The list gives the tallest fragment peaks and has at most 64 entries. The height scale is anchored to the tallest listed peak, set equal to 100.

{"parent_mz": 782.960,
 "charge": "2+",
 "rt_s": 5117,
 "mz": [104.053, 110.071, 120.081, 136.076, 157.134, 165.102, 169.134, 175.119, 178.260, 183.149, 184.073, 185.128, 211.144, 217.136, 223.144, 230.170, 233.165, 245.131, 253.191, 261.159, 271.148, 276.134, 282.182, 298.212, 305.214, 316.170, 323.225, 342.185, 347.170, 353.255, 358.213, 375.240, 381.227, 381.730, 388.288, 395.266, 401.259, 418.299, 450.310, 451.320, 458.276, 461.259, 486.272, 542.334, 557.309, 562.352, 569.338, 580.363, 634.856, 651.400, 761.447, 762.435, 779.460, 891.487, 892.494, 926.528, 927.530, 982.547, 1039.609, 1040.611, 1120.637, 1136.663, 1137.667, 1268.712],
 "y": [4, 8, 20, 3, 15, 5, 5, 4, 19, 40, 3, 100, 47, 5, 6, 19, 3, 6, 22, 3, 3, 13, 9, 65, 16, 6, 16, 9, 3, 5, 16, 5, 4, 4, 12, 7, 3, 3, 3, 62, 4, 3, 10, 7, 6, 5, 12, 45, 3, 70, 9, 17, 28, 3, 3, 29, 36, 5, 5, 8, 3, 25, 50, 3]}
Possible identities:
1. IALMPLFQAEK(tmtpro) [secure, 99%]
Chemical formula: C67[13C]7H122N14[15N]2O18S
Calculated monoisotopic mass: 1563.9019 Da
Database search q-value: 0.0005
From protein: NADH dehydrogenase [ubiquinone] 1 alpha subcomplex subunit 13 (Ndufa13, Q9ERS2)
Location: 69-79
Protein's organism: Mus musculus
Assigned peaks: 104.053 -> imm. M, 120.081 -> imm. F, 157.134 -> a2, 183.149 -> int PL-28, 185.128 -> b2, 211.144 -> int PL, 217.136 -> int LM-28, 233.165 -> int LF-28, 245.131 -> int LM, 261.159 -> int LF, 276.134 -> int FQ, 298.212 -> b3, 305.214 -> intact tag, 316.170 -> int ALM, 342.185 -> int LMP, 347.170 -> int FQA, 358.213 -> int PLF, 451.320 -> y1, 486.272 -> int PLFQ, 557.309 -> int PLFQA, 562.352 -> y2-18, 580.363 -> y2, 651.400 -> y3, 761.447 -> y4-18, 762.435 -> y4-17, 779.460 -> y4, 926.528 -> y5, 1039.609 -> y6, 1136.663 -> y7

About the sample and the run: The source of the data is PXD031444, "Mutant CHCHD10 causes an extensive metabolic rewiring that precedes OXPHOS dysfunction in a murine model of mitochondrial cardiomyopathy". Sample: Mus musculus. Sample details: material: heart. Cleavage enzyme: trypsin. Acquired on Orbitrap Fusion Lumos with HCD.